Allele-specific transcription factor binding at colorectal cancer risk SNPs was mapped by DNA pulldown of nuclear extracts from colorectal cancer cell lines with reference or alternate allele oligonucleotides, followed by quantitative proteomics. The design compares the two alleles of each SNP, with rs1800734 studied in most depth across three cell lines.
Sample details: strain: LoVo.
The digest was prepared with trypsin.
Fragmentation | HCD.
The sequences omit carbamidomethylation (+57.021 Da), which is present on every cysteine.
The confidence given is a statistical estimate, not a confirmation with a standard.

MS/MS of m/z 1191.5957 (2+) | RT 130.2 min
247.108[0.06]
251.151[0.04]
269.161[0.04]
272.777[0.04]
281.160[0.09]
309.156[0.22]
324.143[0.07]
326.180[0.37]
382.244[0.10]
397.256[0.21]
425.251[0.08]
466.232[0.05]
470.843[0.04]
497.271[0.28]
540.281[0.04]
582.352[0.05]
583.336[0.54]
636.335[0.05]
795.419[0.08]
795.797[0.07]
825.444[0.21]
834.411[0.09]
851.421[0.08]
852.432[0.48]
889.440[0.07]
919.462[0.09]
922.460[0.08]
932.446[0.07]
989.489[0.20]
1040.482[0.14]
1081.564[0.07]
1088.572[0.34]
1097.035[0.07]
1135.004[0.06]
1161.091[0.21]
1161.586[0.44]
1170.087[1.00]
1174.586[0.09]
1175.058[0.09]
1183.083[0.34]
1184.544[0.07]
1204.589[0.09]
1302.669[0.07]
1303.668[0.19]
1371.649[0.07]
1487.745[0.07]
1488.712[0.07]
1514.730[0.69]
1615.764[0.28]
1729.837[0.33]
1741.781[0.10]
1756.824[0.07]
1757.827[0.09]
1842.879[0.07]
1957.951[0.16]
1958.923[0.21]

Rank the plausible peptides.
[+43.0058]-GPKVDINTPDVDVHGPDWHLK (prob. 99%)

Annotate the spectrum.
397.256 is y3 +HLK, 583.336 is y4 +W, 795.419 is y6 +PD, 852.432 is y7 +G, 989.489 is y8 +H, 1088.572 is y9 +V, 1302.669 is y11 +VD, 1514.730 is y13 +PD, 1615.764 is y14 +T, 1729.837 is y15 +N, 1842.879 is y16 +I, 1957.951 is y17 +D, 326.180 is b3 +[+43.0058]-GPK, 425.251 is b4 +V, 540.281 is b5 +D, 834.411 is y7-H2O, 309.156 is b3-NH3, 636.335 is b6-NH3, 851.421 is b8-NH3, 1161.586 is b11-H2O, 1183.083 is p-NH3++, 251.151 is internal HL, 324.143 is internal WH

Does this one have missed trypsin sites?
Yes; the enzyme missed 1, after K3.